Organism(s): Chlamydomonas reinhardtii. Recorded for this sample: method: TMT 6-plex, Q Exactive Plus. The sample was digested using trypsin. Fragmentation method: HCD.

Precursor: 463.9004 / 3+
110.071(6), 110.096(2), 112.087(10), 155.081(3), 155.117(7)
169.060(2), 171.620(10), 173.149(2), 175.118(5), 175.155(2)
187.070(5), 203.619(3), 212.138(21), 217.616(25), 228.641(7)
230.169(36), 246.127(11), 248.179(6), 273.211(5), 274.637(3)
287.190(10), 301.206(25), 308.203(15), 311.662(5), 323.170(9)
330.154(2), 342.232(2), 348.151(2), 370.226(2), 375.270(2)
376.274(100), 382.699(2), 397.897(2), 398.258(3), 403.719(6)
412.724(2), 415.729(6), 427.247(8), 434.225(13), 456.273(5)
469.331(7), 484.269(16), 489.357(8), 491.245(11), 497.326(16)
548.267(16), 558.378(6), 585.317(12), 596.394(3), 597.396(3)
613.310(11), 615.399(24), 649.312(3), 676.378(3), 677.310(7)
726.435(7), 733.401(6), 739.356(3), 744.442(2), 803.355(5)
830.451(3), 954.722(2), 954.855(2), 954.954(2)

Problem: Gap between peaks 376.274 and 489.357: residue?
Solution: Taking the difference yields 113.083, in agreement with leucine or isoleucine (L/I), residue mass 113.084.

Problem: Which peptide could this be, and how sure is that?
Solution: {"(tmt)-GM(ox)GGEGS(ph)LK(tmt)": "99%"}

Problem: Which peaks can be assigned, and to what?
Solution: cleaved tag 230.169 | b1 287.190 | y4-H3PO4++ 308.203 | b2-CH4SO 370.226 | y1 376.274 | b3-CH4SO 427.247 | b2 434.225 | b4-CH4SO 484.269 | y2 489.357 | b3 491.245 | b4 548.267 | y3-H3PO4 558.378 | b5-CH4SO 613.310 | y4-H3PO4 615.399 | a5 649.312 | b5 677.310 | y5-H3PO4 744.442 | b7-H3PO4 803.355